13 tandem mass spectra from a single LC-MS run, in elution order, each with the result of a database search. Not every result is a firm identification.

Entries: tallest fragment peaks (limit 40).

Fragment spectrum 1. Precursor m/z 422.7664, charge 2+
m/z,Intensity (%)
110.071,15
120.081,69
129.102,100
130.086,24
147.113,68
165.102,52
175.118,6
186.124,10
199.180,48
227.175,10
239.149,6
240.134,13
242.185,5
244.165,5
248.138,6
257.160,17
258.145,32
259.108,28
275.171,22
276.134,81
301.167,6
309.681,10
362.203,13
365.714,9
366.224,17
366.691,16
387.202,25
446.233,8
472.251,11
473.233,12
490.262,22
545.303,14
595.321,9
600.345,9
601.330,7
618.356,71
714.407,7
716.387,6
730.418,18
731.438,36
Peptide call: LLKQSQK (prob. 0.95)
Calculated monoisotopic mass: 843.5178 Da; Mass error: +0.5 ppm; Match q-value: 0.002
Ion assignments: 147.113 y1, 275.171 y2, 362.203 y3, 490.262 y4, 618.356 y5, 309.681 y5^2+, 731.438 y6, 366.224 y6^2+, 227.175 b2, 129.102 y1-H2O, 130.086 y1-NH3, 257.160 y2-H2O, 258.145 y2-NH3, 472.251 y4-H2O, 473.233 y4-NH3, 600.345 y5-H2O, 601.330 y5-NH3, 301.167 y5-NH3^2+, 714.407 y6-NH3, 199.180 a2, 242.185 int. LK

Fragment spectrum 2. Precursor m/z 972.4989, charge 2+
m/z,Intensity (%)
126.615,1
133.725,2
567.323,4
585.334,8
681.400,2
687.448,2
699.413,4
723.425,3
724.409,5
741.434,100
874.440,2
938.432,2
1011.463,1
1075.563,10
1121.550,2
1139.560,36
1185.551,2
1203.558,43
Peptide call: unidentified

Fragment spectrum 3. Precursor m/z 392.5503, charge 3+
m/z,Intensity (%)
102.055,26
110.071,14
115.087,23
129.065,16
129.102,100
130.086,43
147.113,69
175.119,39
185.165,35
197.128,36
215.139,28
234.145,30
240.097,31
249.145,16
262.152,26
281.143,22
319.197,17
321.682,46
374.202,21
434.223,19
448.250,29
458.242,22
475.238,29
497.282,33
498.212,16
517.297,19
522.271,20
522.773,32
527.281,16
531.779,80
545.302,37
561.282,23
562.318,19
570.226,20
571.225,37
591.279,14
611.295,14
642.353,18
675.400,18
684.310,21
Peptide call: LLRSEESVSR (prob. 0.80)
Ion assignments: 175.119 y1, 262.152 y2, 448.250 y4, 475.238 y8^2+, 531.779 y9^2+, 522.773 y9-H2O^2+, 102.055 immonium E

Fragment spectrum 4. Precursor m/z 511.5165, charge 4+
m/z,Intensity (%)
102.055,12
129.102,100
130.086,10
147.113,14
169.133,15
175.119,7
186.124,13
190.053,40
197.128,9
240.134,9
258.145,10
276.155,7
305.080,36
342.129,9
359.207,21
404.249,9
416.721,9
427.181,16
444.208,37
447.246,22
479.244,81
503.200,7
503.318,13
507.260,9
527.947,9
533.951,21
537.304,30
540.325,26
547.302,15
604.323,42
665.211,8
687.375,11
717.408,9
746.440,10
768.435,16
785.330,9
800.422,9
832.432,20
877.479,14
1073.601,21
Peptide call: unknown

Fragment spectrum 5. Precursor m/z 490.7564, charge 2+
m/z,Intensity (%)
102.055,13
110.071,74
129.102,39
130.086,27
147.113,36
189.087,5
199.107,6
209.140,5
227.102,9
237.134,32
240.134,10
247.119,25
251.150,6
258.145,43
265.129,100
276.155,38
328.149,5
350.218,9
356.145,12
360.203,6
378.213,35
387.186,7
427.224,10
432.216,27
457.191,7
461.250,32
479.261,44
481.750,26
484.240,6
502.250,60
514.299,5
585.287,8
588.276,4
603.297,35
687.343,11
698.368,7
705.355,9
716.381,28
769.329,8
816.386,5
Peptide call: KYNGLEEK (prob. 0.40)
Ion assignments: 147.113 y1, 276.155 y2, 705.355 b6, 129.102 y1-H2O, 130.086 y1-NH3, 258.145 y2-H2O, 387.186 y3-H2O, 687.343 b6-H2O, 816.386 b7-H2O, 378.213 a3, 481.750 precursor-H2O^2+, 102.055 immonium E

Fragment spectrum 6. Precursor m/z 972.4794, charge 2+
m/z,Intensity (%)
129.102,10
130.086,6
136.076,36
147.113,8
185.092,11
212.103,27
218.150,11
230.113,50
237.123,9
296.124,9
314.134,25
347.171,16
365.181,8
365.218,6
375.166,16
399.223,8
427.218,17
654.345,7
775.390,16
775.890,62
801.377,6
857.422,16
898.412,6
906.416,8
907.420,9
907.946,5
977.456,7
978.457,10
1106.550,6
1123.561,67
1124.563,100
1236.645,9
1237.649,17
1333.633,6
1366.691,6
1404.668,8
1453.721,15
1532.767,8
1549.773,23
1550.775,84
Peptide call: unidentified
Several fragments fit a peptide of similar m/z: GATYPSEIPKEDSTTFAK, charge 2, m/z 971.48; its peaks: 147.113 y1, 218.150 y2, 230.113 b3, 365.218 y3, 654.345 y6, 898.412 y8, 1123.561 y10, 1236.645 y11, 1549.773 y14

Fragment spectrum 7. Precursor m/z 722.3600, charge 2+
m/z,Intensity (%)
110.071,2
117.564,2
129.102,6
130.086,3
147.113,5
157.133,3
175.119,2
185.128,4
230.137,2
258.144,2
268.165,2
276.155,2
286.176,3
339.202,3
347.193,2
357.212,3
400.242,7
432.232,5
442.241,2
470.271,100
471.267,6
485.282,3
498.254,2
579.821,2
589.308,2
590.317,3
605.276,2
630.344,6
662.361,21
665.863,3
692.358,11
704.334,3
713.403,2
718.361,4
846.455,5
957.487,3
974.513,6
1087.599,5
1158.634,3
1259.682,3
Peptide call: unidentified
Several fragments fit a peptide of similar m/z: LATALQKLEEAEK, charge 2, m/z 722.41; its peaks: 147.113 y1, 185.128 b2, 276.155 y2, 286.176 b3, 347.193 y3, 357.212 b4, 605.276 y5, 718.361 y6, 846.455 y7, 974.513 y8, 1087.599 y9, 1158.634 y10, 1259.682 y11

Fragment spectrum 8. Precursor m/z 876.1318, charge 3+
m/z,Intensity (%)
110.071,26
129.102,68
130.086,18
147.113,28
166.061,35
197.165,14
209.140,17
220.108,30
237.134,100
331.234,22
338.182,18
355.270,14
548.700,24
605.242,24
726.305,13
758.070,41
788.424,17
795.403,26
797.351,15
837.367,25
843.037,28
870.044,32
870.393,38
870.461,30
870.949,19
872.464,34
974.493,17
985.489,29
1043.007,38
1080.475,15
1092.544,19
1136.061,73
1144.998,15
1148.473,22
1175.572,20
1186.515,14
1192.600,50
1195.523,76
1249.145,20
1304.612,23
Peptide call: unassigned

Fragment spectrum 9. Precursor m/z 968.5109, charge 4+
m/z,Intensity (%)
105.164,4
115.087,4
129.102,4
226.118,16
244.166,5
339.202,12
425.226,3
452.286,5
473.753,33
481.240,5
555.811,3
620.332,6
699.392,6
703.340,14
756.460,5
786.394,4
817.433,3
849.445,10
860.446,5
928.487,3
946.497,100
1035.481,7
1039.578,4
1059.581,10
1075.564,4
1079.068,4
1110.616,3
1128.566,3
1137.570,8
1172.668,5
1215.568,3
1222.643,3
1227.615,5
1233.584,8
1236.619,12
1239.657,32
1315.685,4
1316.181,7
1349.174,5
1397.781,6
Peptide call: unidentified

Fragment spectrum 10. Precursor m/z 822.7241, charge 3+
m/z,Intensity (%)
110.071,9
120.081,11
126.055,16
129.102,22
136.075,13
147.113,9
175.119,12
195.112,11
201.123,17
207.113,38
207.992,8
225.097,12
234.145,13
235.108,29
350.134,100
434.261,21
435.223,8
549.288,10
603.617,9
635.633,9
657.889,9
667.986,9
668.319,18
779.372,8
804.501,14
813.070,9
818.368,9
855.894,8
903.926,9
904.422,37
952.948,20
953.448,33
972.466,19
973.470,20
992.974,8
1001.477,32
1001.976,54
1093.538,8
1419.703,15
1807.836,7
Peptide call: none found

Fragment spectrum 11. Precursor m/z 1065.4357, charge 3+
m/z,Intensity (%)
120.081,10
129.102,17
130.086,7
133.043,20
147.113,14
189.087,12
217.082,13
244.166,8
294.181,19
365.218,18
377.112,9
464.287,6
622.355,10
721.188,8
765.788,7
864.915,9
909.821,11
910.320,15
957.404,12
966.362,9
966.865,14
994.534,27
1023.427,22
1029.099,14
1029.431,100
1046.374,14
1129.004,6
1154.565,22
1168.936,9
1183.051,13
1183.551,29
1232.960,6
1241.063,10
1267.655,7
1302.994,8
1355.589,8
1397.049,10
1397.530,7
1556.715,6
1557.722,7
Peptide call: unassigned

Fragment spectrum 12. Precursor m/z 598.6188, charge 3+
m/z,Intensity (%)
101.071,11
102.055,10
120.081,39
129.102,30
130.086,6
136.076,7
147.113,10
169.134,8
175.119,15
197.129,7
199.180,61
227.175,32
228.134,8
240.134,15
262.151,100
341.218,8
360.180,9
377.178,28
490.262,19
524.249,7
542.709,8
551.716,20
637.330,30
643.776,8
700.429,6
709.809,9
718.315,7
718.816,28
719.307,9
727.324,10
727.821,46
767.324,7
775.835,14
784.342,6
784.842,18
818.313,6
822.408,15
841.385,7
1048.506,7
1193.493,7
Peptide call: no reliable match

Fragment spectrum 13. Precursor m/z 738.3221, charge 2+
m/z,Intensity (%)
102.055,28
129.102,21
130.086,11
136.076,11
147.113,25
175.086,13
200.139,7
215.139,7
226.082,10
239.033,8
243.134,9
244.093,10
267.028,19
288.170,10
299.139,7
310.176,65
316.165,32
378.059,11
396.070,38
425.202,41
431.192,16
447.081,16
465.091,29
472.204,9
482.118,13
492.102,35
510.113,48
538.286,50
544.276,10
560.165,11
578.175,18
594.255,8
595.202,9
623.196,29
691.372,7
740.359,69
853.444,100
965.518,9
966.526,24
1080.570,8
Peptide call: unidentified

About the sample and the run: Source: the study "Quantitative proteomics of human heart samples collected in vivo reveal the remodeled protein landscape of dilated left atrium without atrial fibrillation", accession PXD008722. The sample material stems from Homo sapiens. Sample conditions: material: right atrium biopsy; clinical group: mitral valve regurgitation; fraction: 11. Enzyme used for proteolysis: trypsin. Instrument and fragmentation method: Q Exactive, HCD.